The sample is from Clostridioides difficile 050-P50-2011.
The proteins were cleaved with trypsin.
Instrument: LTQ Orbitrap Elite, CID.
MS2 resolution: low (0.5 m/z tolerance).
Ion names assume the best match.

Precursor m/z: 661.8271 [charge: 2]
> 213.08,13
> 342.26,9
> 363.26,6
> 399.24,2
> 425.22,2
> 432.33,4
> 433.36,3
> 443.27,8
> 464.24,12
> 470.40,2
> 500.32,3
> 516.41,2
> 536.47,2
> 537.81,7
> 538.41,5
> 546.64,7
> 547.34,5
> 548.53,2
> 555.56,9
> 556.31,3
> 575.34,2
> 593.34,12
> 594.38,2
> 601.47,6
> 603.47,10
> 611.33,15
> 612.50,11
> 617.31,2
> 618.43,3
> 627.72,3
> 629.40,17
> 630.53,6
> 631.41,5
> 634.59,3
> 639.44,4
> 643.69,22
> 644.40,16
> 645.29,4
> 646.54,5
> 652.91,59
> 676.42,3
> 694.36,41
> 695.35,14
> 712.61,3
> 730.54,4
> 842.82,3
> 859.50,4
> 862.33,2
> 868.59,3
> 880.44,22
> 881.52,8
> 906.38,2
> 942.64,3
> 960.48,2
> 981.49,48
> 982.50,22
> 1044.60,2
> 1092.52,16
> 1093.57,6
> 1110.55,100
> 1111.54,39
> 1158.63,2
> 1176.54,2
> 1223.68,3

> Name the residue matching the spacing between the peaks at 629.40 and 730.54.
Between the peaks lies a gap of 101.14, matching threonine (T), for which the residue mass is 101.05.

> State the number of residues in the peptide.
Its length is 11 residues.

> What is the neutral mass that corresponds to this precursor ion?
1321.640 Da, the result of (m/z minus 1.00728) times 2.

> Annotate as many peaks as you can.
213.08 b2, 342.26 b3, 363.26 y3, 425.22 b4-18, 443.27 b4, 464.24 y4, 575.34 y5-18, 593.34 y5, 594.38 y5 isotope, 601.47 a5, 603.47 y10-18^2, 611.33 b5-18, 629.40 b5, 630.53 b5 isotope, 652.91 prec-18^2, 676.42 y6-18, 694.36 y6, 695.35 y6 isotope, 730.54 b6, 859.50 b7, 880.44 y7, 881.52 y7 isotope, 960.48 b8, 981.49 y8, 982.50 y8 isotope, 1092.52 y9-18, 1110.55 y9, 1111.54 y9 isotope, 1158.63 b10-18, 1176.54 b10, 1223.68 y10

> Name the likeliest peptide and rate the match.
{"VIETWTETTDK": "almost certain"}